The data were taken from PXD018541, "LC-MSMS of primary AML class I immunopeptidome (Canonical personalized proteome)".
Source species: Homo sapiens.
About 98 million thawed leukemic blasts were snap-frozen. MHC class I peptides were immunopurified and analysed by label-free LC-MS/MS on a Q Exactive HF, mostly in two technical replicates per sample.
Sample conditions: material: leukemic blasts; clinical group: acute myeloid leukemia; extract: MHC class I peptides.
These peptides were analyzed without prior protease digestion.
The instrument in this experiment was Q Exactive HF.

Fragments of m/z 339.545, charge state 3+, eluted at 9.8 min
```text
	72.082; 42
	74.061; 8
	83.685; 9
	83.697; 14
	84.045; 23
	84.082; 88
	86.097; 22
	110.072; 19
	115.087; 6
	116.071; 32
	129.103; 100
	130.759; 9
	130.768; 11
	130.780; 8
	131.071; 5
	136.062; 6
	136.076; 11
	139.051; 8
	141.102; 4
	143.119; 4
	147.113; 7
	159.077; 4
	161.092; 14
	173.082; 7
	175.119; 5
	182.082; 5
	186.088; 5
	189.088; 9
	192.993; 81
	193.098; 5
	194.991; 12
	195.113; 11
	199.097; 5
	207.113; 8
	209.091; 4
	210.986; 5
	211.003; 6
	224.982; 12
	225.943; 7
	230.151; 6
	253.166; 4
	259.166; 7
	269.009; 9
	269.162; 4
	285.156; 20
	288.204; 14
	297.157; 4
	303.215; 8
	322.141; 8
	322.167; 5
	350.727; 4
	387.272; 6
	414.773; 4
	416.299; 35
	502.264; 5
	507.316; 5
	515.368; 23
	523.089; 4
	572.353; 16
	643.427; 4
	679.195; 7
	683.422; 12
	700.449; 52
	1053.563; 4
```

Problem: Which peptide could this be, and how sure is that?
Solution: STKGQVLRK (prob. 98%)

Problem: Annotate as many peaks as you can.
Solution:
ion	m/z
imm. V	72.082
y1^2+	74.061
imm. Q-NH3	84.045
imm. K-NH3	84.082
imm. L/I	86.097
y1-H2O	129.103
y1	147.113
a2	161.092
b2	189.088
int. GQV	285.156
y2	303.215
y6^2+	350.727
y7^2+	414.773
y3	416.299
b5	502.264
y4	515.368
y5	643.427
y6-NH3	683.422
y6	700.449